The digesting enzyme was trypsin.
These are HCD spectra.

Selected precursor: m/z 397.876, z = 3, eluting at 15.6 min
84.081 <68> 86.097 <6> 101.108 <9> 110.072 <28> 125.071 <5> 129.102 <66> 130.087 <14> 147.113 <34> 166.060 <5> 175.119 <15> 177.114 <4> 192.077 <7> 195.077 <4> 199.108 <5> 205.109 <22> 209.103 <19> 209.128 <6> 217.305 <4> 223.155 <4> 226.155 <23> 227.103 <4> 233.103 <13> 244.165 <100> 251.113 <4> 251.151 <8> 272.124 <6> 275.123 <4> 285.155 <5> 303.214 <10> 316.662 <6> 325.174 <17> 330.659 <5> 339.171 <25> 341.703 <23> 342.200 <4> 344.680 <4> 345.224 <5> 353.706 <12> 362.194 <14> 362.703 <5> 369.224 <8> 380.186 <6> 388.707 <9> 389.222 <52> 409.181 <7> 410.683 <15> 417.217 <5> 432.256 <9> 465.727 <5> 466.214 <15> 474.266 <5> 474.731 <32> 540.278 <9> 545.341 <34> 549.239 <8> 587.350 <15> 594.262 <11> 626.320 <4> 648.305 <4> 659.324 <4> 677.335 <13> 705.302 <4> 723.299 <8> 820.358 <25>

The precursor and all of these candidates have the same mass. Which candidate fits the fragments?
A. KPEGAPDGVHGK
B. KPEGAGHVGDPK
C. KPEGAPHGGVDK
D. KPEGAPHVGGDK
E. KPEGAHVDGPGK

Option B, KPEGAGHVGDPK. Tally of matched b and y ions: 2 for A, 9 for B, 2 for C, 2 for D and 2 for E.

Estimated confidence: 99%
Assigned peaks:
244.17	y2+
84.08	K-NH3 immonium
129.10	y1-H2O+
147.11	y1+
474.73	b10++
110.07	H immonium
339.17	b7++
226.16	b2+
466.21	b10-NH3++
130.09	y1-NH3+
677.34	b7+
388.71	b8++
540.28	b6+
101.11	a1+
549.24	internal PEGAGH
409.18	internal HVGD
209.13	b2-NH3+
272.12	internal VGD
417.22	b9++
465.73	b10-H2O++
330.66	b7-NH3++
659.32	b7-H2O+